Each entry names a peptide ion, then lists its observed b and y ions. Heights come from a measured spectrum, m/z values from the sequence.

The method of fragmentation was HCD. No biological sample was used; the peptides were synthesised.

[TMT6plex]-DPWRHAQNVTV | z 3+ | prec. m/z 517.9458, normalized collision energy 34
110.071	2 immonium H
118.086	8 y1
219.134	17 y2
345.197	45 b1
392.719	4 b4^2
461.248	7 b5^2
496.767	11 b6^2
560.304	1 y5
560.796	27 b7^2
604.320	9 y10^2
617.818	100 b8^2
667.352	10 b9^2
717.876	2 b10^2
784.430	1 b4

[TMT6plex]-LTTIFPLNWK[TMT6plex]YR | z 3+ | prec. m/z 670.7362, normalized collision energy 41
175.119	36 y1
338.182	10 y2
343.254	47 b1
348.224	2 y3^2
441.263	8 y4^2
444.302	31 b2
498.285	6 y5^2
545.350	100 b3
554.827	2 y6^2
603.353	41 y7^2
658.434	96 b4
676.887	25 y8^2
695.440	9 y3
733.430	7 y9^2
783.953	8 y10^2
805.502	69 b5
834.477	18 y11^2
837.013	4 b10^2
881.519	13 y4
902.555	1 b6
918.545	8 b11^2
995.562	21 y5
1015.639	6 b7
1108.646	13 y6
1129.682	6 b8
1205.699	84 y7
1315.761	1 b9
1352.768	36 y8
1465.852	7 y9
1566.899	5 y10
1667.947	3 y11

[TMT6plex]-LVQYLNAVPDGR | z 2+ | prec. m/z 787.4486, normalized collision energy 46
175.119	25 y1
232.140	100 y2
343.254	52 b1
347.167	6 y3
442.323	29 b2
444.220	13 y4
543.289	2 y5
570.381	43 b3
614.326	2 y6
728.369	2 y7
733.445	22 b4
841.453	1 y8
846.529	8 b5
960.572	9 b6
1004.516	1 y9
1031.609	1 b7

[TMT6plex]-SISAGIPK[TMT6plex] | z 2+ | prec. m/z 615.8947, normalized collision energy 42
317.202	33 b1
376.276	9 y1
430.286	15 b2
473.328	100 y2
517.318	15 b3
586.413	3 y3
588.355	13 b4
643.434	7 y4
645.377	57 b5
714.471	4 y5
758.461	24 b6
801.503	7 y6
914.587	1 y7

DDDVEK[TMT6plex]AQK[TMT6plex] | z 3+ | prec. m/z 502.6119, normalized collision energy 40
231.061	72 b2
346.088	73 b3
376.276	100 y1
466.818	56 y4^2
504.334	48 y2
531.340	51 y5^2
575.371	55 y3
580.874	13 y6^2
638.387	9 y7^2

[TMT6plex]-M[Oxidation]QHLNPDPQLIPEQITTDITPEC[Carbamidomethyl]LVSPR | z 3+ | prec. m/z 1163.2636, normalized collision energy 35
175.119	11 y1
272.172	9 y2
321.665	7 b3^2
359.204	13 y3
377.206	2 b1
378.207	4 b4^2
435.229	41 b5^2
458.272	4 y4
479.245	2 y8^2
483.755	4 b6^2
505.264	4 b2
541.269	76 b7^2
571.356	2 y5
589.795	13 b8^2
642.323	22 b3
653.824	100 b9^2
710.366	54 b10^2
731.387	13 y6
755.407	30 b4
766.908	13 b11^2
869.450	67 b5
957.482	57 y8
1000.527	7 b15^2
1058.530	39 y9
1081.530	65 b7
1171.614	43 y10
1286.641	24 y11
1306.641	7 b9
1387.689	30 y12
1419.725	15 b10
1488.736	59 y13
1532.809	17 b11
1601.820	20 y14
1729.879	7 y15
1955.974	78 y17

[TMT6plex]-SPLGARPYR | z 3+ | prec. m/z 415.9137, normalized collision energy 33
175.119	54 y1
218.121	17 y3^2
296.172	4 y4^2
317.202	96 b1
331.690	5 y5^2
338.182	7 y2
360.201	5 y6^2
406.253	61 b6^2
414.255	9 b2
435.235	100 y3
454.779	6 b7^2
465.269	70 y8^2
527.339	24 b3
536.311	32 b8^2
584.361	37 b4
655.398	10 b5
719.395	2 y6

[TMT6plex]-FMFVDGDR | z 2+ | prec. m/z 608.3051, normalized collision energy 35
175.119	70 y1
290.146	1 y2
347.167	100 y3
377.239	25 b1
462.194	4 y4
508.279	28 b2
561.263	4 y5
655.348	32 b3
708.331	7 y6
754.416	12 b4
839.372	12 y7
869.443	39 b5
926.464	3 b6
1041.491	14 b7